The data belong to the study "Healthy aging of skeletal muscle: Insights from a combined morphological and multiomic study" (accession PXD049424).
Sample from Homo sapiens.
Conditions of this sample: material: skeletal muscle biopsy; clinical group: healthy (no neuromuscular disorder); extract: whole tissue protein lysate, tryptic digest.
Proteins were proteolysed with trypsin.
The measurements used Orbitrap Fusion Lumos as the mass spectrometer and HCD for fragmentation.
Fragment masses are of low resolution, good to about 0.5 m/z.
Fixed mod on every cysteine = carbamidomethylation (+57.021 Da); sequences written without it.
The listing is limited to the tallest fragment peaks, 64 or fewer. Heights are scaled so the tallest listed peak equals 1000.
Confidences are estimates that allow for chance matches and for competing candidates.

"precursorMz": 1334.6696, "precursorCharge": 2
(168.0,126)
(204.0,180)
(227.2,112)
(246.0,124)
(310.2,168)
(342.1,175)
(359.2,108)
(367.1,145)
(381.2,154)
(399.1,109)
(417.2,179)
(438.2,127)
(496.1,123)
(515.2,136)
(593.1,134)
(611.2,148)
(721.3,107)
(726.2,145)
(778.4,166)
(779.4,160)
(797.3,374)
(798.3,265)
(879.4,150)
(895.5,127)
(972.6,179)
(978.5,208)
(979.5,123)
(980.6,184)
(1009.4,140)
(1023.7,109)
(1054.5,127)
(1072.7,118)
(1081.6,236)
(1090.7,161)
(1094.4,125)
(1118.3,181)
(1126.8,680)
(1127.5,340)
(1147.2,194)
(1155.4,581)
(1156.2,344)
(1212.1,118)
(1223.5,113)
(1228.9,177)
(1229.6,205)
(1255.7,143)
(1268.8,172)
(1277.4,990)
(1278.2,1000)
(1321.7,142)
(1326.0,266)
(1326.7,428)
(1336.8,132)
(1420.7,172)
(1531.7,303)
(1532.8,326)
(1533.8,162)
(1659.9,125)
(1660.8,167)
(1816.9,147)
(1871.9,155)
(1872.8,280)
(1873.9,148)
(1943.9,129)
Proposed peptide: DPFGPPDAPDKPIVEDVTSNSMLVK (0.99)
Theoretical neutral mass: 2667.3102 Da
Error: +5.4 ppm
Explained intensity: 47%
Cleavages seen: 14 of 24
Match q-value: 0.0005
Taxon: Homo sapiens
Order not shown by the fragments: F3-G4, P9-D10, P12-I13, V14-D16, S19-M22, V24-K25
Annotated peaks: y2 246.0, y3 359.2, y7 778.4, y8 879.4, y9 978.5, y12 1321.7, y14 1531.7, y15 1659.9, y17 1871.9, y21^2+ 1126.8, y23^2+ 1228.9, y24^2+ 1277.4, b4 417.2, b6 611.2, b7 726.2, b8 797.3, b10 1009.4, b17^2+ 895.5, b23^2+ 1212.1, b3-18 342.1, b4-18 399.1, b5-18 496.1, b6-18 593.1, b18-18 1872.8, y22^2+ or b22^2+ 1155.4, y9 iso1 979.5, y14 iso1 1532.8